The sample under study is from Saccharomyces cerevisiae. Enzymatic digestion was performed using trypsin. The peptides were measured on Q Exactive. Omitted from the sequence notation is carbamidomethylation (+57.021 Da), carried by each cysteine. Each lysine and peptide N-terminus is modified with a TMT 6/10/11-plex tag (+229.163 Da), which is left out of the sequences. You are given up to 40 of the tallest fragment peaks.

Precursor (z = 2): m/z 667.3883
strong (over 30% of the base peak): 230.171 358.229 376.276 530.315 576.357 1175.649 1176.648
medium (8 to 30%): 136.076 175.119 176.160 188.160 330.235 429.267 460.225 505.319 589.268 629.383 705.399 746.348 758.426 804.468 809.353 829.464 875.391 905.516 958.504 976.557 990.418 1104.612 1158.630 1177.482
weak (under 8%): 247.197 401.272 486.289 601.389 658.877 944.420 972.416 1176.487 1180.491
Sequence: QATVEAEK
ID confidence: very strong, 99%
Elemental formula: C52[13C]8H102N12[15N]2O19; Monoisotopic mass: 1332.7655 Da; Mass error: -2.6 ppm; Share of listed intensity explained: 62%; Protein's organism: Saccharomyces cerevisiae; Measured neutral mass: 1332.762 Da; Residues the ladder does not order: none
Annotated peaks:
376.276 → y1
505.319 → y2
576.357 → y3
705.399 → y4
804.468 → y5
905.516 → y6
976.557 → y7
358.229 → b1
429.267 → b2
530.315 → b3
629.383 → b4
758.426 → b5
829.464 → b6
958.504 → b7
330.235 → a1
401.272 → a2
601.389 → a4
658.877 → p-NH3++
230.171 → cleaved tag